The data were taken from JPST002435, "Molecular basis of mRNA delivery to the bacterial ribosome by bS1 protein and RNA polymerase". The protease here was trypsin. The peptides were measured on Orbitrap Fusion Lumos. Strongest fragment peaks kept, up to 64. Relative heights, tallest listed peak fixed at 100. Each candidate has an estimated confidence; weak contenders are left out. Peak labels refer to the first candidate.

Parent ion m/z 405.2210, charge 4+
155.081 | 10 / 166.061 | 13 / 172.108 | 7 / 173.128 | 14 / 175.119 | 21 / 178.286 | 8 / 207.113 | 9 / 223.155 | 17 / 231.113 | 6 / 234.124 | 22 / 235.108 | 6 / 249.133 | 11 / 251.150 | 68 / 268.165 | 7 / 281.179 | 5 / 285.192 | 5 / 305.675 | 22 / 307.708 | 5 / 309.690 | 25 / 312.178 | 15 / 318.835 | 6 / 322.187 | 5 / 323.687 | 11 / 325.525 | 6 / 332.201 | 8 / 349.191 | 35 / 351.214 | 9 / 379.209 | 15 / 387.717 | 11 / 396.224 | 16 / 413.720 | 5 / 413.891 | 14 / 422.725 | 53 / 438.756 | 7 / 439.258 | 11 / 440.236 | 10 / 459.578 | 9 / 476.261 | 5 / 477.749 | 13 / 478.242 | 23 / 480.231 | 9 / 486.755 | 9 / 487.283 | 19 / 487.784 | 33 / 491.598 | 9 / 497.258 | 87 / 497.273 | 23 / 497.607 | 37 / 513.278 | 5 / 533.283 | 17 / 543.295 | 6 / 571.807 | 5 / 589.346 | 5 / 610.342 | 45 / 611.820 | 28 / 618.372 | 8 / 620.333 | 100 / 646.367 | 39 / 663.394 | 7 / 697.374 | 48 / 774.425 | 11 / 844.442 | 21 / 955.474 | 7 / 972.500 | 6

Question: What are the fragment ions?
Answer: 620.333 (y_11++) | 497.258 (y_4) | 251.150 (internal-LH) | 422.725 (y_7++) | 697.374 (y_6) | 610.342 (y_5) | 646.367 (b_7) | 497.607 (y_13+++ M+1) | 349.191 (y_6++) | 611.820 (y_11-NH3++) | 478.242 (y_8-NH3++) | 497.273 (y_13+++) | 305.675 (y_5++) | 844.442 (y_7) | 175.119 (y_1) | 533.283 (b_6) | 223.155 (internal-LH-CO) | 396.224 (internal-PGLQ) | 312.178 (y_2) | 379.209 (b_4) | 413.891 (y_11+++) | 477.749 (y_8-H2O++) | 774.425 (b_8) | 387.717 (b_8++) | 249.133 (y_4++) | 323.687 (b_7++) | 440.236 (y_3) | 155.081 (internal-PG) | 459.578 (y_12+++) | 207.113 (internal-FS-CO) | 480.231 (y_4-NH3) | 351.214 (a_4) | 486.755 (y_8++) | 618.372 (a_7) | 268.165 (internal-PGL) | 955.474 (y_8-NH3) | 235.108 (internal-FS) | 543.295 (y_9++) | 972.500 (y_8) | 322.187 (internal-ALH) | 413.720 (y_7-H2O++) | 476.261 (b_5) | 571.807 (y_10++)

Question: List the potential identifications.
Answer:
1) GALHPGLQFSLGQHR | confident

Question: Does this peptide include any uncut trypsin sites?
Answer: No missed cleavages.